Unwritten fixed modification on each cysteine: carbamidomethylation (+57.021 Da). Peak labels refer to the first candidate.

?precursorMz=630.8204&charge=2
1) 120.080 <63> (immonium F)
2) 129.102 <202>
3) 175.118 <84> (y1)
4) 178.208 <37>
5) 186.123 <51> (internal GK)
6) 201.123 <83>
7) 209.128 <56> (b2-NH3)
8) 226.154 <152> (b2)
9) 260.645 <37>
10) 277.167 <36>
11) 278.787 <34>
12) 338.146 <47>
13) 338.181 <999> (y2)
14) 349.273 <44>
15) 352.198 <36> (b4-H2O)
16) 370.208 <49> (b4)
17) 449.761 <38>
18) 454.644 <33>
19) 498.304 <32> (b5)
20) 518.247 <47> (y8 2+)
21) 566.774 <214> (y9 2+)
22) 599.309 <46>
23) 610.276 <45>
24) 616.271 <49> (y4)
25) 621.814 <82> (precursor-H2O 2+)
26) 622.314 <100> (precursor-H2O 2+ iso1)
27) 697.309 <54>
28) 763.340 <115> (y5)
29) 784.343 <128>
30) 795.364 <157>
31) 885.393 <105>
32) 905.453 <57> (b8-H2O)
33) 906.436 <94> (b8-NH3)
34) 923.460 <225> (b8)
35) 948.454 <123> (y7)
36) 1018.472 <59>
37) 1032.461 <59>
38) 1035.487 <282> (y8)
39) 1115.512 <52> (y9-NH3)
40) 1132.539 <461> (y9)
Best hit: KPSGKFYDYR, almost certain, 99%
Modified residues: none; Elemental formula: C59H85N15O16; Calculated monoisotopic mass: 1259.6299 Da; Intensity explained: 73%; Protein match: 4Fe-4S ferredoxin, iron-sulfur binding domain protein (Fjoh_2539, A5FGW2); Protein's organism: Flavobacterium johnsoniae; Measured neutral mass: 1259.626 Da; Residues the ladder does not order: Y7-D8
Looks chimeric with: EVFTSSSSSSSR (2+), giving 610.276 [y6], 697.309 [y7], 784.343 [y8], 885.393 [y9], 1032.461 [y10]

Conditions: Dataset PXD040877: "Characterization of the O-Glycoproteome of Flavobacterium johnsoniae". Sample: Flavobacterium johnsoniae UW101. Sample details: strain: UW101; extract: SDS-PAGE gel bands, trypsin digest. The proteins were cleaved with trypsin. Mass spectrometer used: Orbitrap Fusion Lumos.